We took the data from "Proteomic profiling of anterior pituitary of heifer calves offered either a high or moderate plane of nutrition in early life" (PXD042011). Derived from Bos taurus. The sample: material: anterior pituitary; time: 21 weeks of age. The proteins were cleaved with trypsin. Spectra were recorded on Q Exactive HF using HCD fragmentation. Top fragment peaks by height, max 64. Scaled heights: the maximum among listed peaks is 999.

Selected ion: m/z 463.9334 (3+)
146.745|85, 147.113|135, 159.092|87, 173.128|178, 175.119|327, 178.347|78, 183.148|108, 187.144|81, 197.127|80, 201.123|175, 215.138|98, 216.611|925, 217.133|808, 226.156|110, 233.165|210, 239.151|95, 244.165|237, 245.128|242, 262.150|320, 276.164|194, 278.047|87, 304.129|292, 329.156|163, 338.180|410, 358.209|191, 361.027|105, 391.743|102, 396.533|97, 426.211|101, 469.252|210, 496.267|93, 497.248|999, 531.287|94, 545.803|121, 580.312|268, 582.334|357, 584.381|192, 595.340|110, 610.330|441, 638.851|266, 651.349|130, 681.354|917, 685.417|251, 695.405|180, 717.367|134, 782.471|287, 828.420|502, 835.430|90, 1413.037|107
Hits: {"ISVVRPFSIESR": "secure"}
Chemical formula: C62H104N18O18
Theoretical neutral mass: 1388.7776 Da
Matched intensity: 16%
Taxon: Bos taurus
Residues the ladder does not order: P6-E10
Labelled peaks: a2 at 173.13; y1 at 175.12; b2 at 201.12; y2-NH3 at 245.13; y2 at 262.15; y8 2+ at 496.27; y9 2+ at 545.80; y10 2+ at 595.34; y11 2+ at 638.85; y7 at 835.43
Likely also present: GRDPALPTLLNPK, 3+, precursor 464.61. Ions: y1 at 147.11; y2 at 244.17; b3 at 329.16; y3 at 358.21; b4 at 426.21; b5 at 497.25; b6 at 610.33; y7 at 782.47